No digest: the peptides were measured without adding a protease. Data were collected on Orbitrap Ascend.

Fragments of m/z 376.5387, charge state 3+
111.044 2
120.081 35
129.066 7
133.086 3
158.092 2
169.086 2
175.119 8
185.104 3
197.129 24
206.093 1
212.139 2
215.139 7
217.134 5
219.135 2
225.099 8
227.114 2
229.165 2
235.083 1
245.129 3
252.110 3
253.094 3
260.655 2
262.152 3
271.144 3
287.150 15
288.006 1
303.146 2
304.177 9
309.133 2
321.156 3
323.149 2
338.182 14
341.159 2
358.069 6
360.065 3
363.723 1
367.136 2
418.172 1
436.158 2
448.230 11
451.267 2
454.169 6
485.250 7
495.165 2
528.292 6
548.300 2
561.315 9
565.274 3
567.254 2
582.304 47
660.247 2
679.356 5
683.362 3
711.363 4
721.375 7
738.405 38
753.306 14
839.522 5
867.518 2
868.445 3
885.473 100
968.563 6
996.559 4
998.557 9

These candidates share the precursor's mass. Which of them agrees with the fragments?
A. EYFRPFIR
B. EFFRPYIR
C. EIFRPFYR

Option: C; peptide: EIFRPFYR.

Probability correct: 99%
Annotation: y6 (885.47); y4 (582.30); y5 (738.41); imm(F) (120.08); y2 (338.18); y7 (998.56); FR internal (304.18); y1 (175.12); y3 (485.25); a2 (215.14); y5-NH3 (721.38); b4-H2O (528.29); PF-CO internal (217.13); PF internal (245.13); y2-NH3 (321.16); y4-NH3 (565.27); y6-NH3 (868.45); y1-NH3 (158.09); FRPF internal (548.30)